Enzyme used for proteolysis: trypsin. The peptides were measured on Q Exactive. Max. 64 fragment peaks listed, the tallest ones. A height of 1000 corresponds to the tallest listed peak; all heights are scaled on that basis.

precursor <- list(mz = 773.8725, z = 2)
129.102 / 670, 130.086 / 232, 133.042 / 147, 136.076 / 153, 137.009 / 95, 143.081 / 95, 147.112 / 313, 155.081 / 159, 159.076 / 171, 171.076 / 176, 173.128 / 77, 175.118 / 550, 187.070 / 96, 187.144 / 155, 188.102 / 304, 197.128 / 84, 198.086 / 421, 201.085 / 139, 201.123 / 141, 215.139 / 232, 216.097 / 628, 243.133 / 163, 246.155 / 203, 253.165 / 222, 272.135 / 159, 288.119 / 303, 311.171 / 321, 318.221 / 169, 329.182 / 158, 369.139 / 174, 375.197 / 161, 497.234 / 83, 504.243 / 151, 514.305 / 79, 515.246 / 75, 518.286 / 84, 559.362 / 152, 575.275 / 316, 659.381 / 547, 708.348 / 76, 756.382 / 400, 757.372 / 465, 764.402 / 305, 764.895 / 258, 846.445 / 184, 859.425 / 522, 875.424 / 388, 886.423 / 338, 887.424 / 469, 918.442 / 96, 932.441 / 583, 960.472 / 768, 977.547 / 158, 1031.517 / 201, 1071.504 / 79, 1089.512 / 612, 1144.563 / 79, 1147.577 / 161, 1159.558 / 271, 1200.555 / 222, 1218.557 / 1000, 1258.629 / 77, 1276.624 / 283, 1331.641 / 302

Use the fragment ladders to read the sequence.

Since the precursor at m/z 773.8725 has charge 2+, its neutral mass is 1545.730 Da.

y ions, from the C-terminus, starting at water plus a proton (19.018):
y1 175.118: +156.100 = R
y2 246.155: +71.037 = A
y3 375.197: +129.042 = perhaps E
y4 504.243: +129.046 = E
y5 575.275: +71.032 = A
y 859.425: +284.150 = possibly Q + R (order not shown)
y 960.472: +101.047 = T
y 1089.512: +129.040 = E
y 1218.557: +129.045 = E
y 1331.641: +113.084 = L/I
Step from the final y ion to the whole peptide (MH+): 215.10 = possibly N + T, or Q + S (order not shown)

The b series is read from the N-terminus and starts from a proton (1.007):
b2 216.097: +215.090 = possibly N + T, or Q + S (order not shown)
b3 329.182: +113.085 = L/I

Partial sequence: [215.090 Da]LEET[284.150 Da]AE[129.042 Da]AR. Read L as L or I.

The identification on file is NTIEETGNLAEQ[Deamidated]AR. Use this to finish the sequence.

215.090: NT, 215.091 by calculation
284.150: GNL, 284.148 by calculation
129.042: Q[Deamidated], 129.043 by calculation
The whole peptide comes to 1545.727 Da, against 1545.730 measured.

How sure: 99%
Peaks accounted for: 159.076 -> internal TG | 175.118 -> y1+ | 187.144 -> internal TI-CO | 188.102 -> a2+ | 197.128 -> internal TI-H2O | 198.086 -> b2-H2O+ | 201.085 -> internal AE | 215.139 -> internal TI | 216.097 -> b2+ | 243.133 -> internal IE | 246.155 -> y2+ | 288.119 -> internal ETG | 311.171 -> b3-H2O+ | 329.182 -> b3+ | 375.197 -> y3+ | 504.243 -> y4+ | 575.275 -> y5+ | 859.425 -> y8+ | 960.472 -> y9+ | 1071.504 -> y10-H2O+ | 1089.512 -> y10+ | 1200.555 -> y11-H2O+ | 1218.557 -> y11+ | 1331.641 -> y12+